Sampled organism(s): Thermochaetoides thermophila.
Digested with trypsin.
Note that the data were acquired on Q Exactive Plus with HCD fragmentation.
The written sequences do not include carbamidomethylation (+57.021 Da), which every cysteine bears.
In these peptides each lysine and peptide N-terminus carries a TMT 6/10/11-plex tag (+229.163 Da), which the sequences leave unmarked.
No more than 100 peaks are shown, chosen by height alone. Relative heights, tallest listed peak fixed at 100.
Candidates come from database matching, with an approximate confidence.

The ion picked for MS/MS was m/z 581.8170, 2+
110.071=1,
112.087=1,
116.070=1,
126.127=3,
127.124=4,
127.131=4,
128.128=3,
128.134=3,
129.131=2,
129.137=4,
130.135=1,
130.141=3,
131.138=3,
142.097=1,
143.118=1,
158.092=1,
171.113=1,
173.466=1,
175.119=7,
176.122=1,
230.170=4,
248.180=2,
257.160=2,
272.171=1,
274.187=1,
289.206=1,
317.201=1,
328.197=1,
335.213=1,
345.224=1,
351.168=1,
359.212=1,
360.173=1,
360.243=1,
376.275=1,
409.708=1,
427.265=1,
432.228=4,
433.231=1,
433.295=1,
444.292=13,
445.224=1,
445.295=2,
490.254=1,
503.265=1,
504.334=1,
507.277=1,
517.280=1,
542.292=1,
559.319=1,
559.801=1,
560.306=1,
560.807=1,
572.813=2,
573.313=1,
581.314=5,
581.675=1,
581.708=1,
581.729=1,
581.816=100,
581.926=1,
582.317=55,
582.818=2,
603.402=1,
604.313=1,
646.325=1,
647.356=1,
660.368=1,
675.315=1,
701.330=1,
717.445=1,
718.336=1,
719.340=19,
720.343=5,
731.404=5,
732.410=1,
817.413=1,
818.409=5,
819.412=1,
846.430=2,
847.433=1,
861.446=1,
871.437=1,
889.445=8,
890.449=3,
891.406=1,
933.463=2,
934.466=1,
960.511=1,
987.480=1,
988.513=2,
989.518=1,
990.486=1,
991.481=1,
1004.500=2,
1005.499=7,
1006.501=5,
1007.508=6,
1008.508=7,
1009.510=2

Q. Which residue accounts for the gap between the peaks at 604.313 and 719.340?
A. The spacing of 115.027 matches aspartate (D), whose residue mass is 115.027.

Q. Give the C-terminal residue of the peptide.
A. Arginine, written R.

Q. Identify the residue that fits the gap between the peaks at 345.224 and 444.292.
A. The gap is 99.068, which matches valine (V), residue mass 99.068.

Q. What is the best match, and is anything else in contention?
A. SDATDVAVR 99%

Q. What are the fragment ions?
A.
m/z 112.087: immonium R-NH3
m/z 126.127: reporter ion
m/z 127.124: reporter ion
m/z 127.131: reporter ion
m/z 128.128: reporter ion
m/z 128.134: reporter ion
m/z 129.131: reporter ion
m/z 129.137: reporter ion
m/z 130.135: reporter ion
m/z 130.141: reporter ion
m/z 131.138: reporter ion
m/z 143.118: int VA-CO
m/z 158.092: y(1)-NH3
m/z 171.113: int VA
m/z 175.119: y(1)
m/z 176.122: y(1) isotope
m/z 230.170: intact tag
m/z 257.160: y(2)-NH3
m/z 274.187: y(2)
m/z 289.206: a(1)
m/z 317.201: b(1)
m/z 328.197: y(3)-NH3
m/z 345.224: y(3)
m/z 427.265: y(4)-NH3
m/z 432.228: b(2)
m/z 433.231: b(2) isotope
m/z 444.292: y(4)
m/z 445.295: y(4) isotope
m/z 503.265: b(3)
m/z 542.292: y(5)-NH3
m/z 559.319: y(5)
m/z 572.813: p-H2O^2
m/z 573.313: p-H2O^2 isotope
m/z 581.816: p^2
m/z 582.317: p^2 isotope
m/z 582.818: p^2 2nd isotope
m/z 604.313: b(4)
m/z 660.368: y(6)
m/z 701.330: b(5)-H2O
m/z 719.340: b(5)
m/z 720.343: b(5) isotope
m/z 731.404: y(7)
m/z 732.410: y(7) isotope
m/z 818.409: b(6)
m/z 819.412: b(6) isotope
m/z 846.430: y(8)
m/z 847.433: y(8) isotope
m/z 861.446: a(7)
m/z 871.437: b(7)-H2O
m/z 889.445: b(7)
m/z 890.449: b(7) isotope
m/z 988.513: b(8)
m/z 989.518: b(8) isotope

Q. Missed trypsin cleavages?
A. No.

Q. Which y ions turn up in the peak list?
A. y1, y2, y3, y4, y5, y6, y7 and y8.

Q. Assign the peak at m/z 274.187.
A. The ion at m/z 274.187 is y(2), corresponding to the last 2 residues (VR), charge 1+.

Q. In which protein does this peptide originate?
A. Conserved oligomeric Golgi complex subunit 4 (CTHT_0056620, G0SCB4, Chaetomium thermophilum), residues 598 to 606.